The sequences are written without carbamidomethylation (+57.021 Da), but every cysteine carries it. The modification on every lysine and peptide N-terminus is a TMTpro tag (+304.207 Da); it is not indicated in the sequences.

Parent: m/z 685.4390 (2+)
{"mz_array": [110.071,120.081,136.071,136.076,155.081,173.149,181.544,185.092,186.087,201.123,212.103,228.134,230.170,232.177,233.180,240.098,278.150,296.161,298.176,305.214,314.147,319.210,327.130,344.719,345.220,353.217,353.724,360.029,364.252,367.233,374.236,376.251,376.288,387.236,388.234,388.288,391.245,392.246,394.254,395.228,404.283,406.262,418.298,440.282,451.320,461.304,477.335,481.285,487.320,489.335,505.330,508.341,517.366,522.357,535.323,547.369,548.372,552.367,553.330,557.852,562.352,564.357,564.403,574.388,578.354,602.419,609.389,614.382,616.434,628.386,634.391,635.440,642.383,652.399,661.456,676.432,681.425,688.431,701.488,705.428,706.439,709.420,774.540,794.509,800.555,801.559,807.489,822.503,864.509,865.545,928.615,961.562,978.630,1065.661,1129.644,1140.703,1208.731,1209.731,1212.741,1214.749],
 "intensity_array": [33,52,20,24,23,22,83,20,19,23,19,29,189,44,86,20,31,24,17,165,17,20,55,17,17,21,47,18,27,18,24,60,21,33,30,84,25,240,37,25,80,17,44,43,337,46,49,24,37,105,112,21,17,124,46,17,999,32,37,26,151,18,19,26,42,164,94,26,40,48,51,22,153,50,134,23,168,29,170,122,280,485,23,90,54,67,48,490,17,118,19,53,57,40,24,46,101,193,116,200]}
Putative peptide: SIGFLPK 99%
Chemical formula: C53[13C]14H110N10[15N]4O15
Error: +0.6 ppm
Backbone bonds with an ion: 6 of 6
Protein's organism: Mus musculus
Explained peaks:
120.081 → immonium F
305.214 → whole tag
364.252 → a1
392.246 → b1
451.320 → y1
477.335 → a2
487.320 → b2-H2O
505.330 → b2
548.372 → y2
562.352 → b3
661.456 → y3
676.432 → p-H2O 2+
681.425 → a4
709.420 → b4
794.509 → a5
822.503 → b5
865.545 → y5
978.630 → y6
Apparently also in the isolation window: ALIVVQQGMTPSAK [z=3] - b2 489.335, y2 522.357, b3 602.419, y3 609.389, b4 701.488, y4 706.439, b5 800.555, y5 807.489, b6 928.615

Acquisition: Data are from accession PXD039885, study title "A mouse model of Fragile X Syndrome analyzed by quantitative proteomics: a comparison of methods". The biological source of the sample is Mus musculus. The study compares seven quantitative proteomics strategies (label-free DDA, BoxCar, DIA, and several TMTpro methods including MS2, SPS-MS3, real-time search and complementary ion quantification) on cerebellum from wild type and Fmr1 knockout mice, a model of Fragile X Syndrome. Four biological replicates per genotype, each pooled from three mice, were prepared. In TMT runs all samples of both genotypes are multiplexed in one run. Sample details: material: cerebellum; tmt mix: wild type and Fmr1 knockout. Proteins were cut into peptides with trypsin. Measured on Orbitrap Eclipse (HCD).